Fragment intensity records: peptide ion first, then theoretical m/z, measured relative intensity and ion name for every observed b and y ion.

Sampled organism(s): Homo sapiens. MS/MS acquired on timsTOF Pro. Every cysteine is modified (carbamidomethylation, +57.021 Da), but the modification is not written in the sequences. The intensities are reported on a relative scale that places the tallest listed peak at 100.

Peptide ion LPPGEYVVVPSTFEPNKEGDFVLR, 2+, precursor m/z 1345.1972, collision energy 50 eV
756.393 (int. 100) "b7";
534.340 (int. 52) "y4";
855.461 (int. 46) "b8";
657.324 (int. 19) "b6";
954.529 (int. 19) "b9"

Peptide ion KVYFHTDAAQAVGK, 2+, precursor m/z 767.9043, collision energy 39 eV
374.240 (int. 100) "y4";
759.400 (int. 68) "y8";
303.203 (int. 59) "y3";
962.473 (int. 52) "b8";
1033.510 (int. 48) "b9";
1144.575 (int. 44) "y11";
891.436 (int. 42) "b7";
644.373 (int. 41) "y7";
538.302 (int. 32) "b4";
573.336 (int. 31) "y6";
860.447 (int. 31) "y9";
997.506 (int. 28) "y10";
1307.638 (int. 27) "y12";
675.361 (int. 27) "b5";
502.298 (int. 26) "y5";
1161.569 (int. 21) "b10";
391.234 (int. 19) "b3";
1406.706 (int. 10) "y13";
1331.674 (int. 8) "b12"

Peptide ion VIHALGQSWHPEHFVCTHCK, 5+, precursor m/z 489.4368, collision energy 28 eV
350.219 (int. 100) "b3";
591.361 (int. 95) "b6";
705.281 (int. 75) "y5";
545.250 (int. 65) "y4";
1314.572 (int. 59) "y10";
534.340 (int. 55) "b5";
657.790 (int. 54) "y10++";
307.143 (int. 53) "y2";
444.202 (int. 47) "y3";
804.349 (int. 37) "y6";
421.256 (int. 35) "b4";
719.420 (int. 33) "b7";
726.319 (int. 28) "y11++";
951.418 (int. 23) "y7";
544.742 (int. 13) "y8++";
1011.957 (int. 11) "y16++"

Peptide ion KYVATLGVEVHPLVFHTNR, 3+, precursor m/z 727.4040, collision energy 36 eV
599.335 (int. 100) "b11++";
674.337 (int. 54) "y5";
895.489 (int. 53) "y16++";
416.750 (int. 51) "b8++";
527.268 (int. 45) "y4";
752.905 (int. 43) "y13++";
1197.663 (int. 41) "b11";
563.319 (int. 40) "b5";
832.493 (int. 36) "b8";
983.542 (int. 36) "y8";
809.447 (int. 34) "y14++";
1060.604 (int. 32) "b10";
292.166 (int. 30) "b2";
945.023 (int. 30) "y17++";
1026.555 (int. 29) "y18++";
773.405 (int. 27) "y6";
462.271 (int. 27) "b4";
492.275 (int. 21) "y8++";
859.970 (int. 21) "y15++";
391.234 (int. 19) "b3";
560.804 (int. 19) "y9++";
961.535 (int. 19) "b9";
390.210 (int. 19) "y3";
886.489 (int. 17) "y7";
946.525 (int. 17) "b17++";
1219.669 (int. 15) "y10";
1348.712 (int. 10) "y11";
896.001 (int. 9) "b16++";
1120.601 (int. 8) "y9";
704.403 (int. 7) "b13++";
733.424 (int. 7) "b7"

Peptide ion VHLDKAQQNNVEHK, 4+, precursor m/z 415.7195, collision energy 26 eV
413.214 (int. 100) "y3";
237.135 (int. 92) "b2";
593.341 (int. 89) "b5";
284.172 (int. 76) "y2";
256.645 (int. 72) "y4++";
350.219 (int. 72) "b3";
655.826 (int. 71) "y11++";
996.486 (int. 56) "y8";
1034.538 (int. 53) "b9";
465.246 (int. 51) "b4";
512.283 (int. 38) "y4";
664.378 (int. 38) "b6";
626.326 (int. 36) "y5";
792.436 (int. 33) "b7";
740.369 (int. 18) "y6"

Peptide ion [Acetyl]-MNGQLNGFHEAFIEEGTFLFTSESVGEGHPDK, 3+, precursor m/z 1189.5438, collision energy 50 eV
1213.560 (int. 100) "b21++";
925.437 (int. 92) "y9";
359.193 (int. 86) "y3";
586.265 (int. 69) "b5";
695.318 (int. 68) "y13++";
345.123 (int. 65) "b3";
473.181 (int. 63) "b4";
621.272 (int. 39) "b11++";
739.337 (int. 34) "y7";
553.273 (int. 30) "y5";
825.394 (int. 18) "y15++";
838.405 (int. 15) "y8";
1640.265 (int. 15) "y30++"